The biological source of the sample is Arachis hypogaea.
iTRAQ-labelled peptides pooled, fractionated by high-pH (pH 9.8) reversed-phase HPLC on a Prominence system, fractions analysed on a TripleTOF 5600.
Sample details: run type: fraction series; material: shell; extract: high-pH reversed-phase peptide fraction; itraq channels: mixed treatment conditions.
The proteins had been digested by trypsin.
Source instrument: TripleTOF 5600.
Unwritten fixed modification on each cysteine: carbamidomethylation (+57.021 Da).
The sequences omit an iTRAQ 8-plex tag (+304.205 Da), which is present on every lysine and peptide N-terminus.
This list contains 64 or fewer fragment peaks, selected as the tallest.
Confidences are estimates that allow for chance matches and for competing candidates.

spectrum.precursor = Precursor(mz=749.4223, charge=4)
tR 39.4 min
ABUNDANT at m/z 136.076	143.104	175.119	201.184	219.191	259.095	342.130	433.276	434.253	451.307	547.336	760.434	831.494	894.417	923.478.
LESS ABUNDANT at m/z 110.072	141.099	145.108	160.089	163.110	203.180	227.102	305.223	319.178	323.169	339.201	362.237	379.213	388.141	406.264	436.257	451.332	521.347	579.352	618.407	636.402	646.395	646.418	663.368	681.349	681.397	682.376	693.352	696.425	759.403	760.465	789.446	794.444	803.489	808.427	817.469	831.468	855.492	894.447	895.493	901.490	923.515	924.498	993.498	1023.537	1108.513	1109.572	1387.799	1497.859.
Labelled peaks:
b1 434.253
PED internal 342.130
b2 547.336
b5 831.494
Imm-H 110.072
b4 760.465
b3 646.418
a1 406.264
LPPQ internal 436.257
a3 618.407
y12^2 855.492
y3 636.402
IHQ internal 379.213
p^2 1497.859
Best hit: ELVNAPEDLPPQLLFIHQGQK
Probability: 90%
Lower-ranked matches: -
Mods: only the fixed ones
Monoisotopic mass: 2993.6800 Da
Error: -6.6 ppm
Explained intensity: 27%
Bond coverage: 7 of 20
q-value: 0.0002
Precursor neutral mass: 2993.660 Da